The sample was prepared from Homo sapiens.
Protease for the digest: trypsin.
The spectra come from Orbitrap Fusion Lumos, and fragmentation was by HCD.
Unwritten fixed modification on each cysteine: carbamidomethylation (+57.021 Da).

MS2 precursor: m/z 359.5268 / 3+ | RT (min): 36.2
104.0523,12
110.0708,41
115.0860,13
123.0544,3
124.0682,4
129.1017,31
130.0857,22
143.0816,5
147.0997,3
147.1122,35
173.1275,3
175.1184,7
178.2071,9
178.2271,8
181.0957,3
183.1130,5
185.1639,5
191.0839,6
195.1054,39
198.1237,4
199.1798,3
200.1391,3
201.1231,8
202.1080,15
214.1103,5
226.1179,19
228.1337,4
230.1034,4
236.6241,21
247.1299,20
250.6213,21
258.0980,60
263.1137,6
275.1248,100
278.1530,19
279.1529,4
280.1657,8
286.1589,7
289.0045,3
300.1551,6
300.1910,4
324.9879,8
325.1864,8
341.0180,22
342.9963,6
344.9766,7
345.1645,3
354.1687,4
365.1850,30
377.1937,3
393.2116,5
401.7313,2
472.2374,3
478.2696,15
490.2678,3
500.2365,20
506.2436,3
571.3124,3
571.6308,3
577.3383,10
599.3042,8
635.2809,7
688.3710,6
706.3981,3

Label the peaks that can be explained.
- 104.0523: immonium M
- 110.0708: immonium H
- 129.1017: y1-H2O
- 130.0857: y1-NH3
- 147.1122: y1
- 173.1275: int LS-CO
- 183.1130: int LS-H2O
- 198.1237: int PQ-CO
- 200.1391: int QV-CO
- 201.1231: int LS
- 226.1179: int PQ
- 228.1337: int QV
- 247.1299: a2
- 250.6213: b4 2+
- 275.1248: b2
- 278.1530: y2
- 280.1657: y5-H2O 2+
- 300.1551: b5 2+
- 300.1910: int VLS
- 325.1864: int PQV
- 354.1687: b3-H2O
- 365.1850: y3
- 393.2116: y7-NH3 2+
- 401.7313: y7 2+
- 472.2374: a4
- 478.2696: y4
- 500.2365: b4
- 571.3124: a5
- 577.3383: y5
- 599.3042: b5
- 688.3710: y6-NH3

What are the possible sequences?
- HHPQVLSMK - confident, 99%

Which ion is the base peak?
m/z 275.1248, ion b2, the first 2 residues (HH), charge 1+.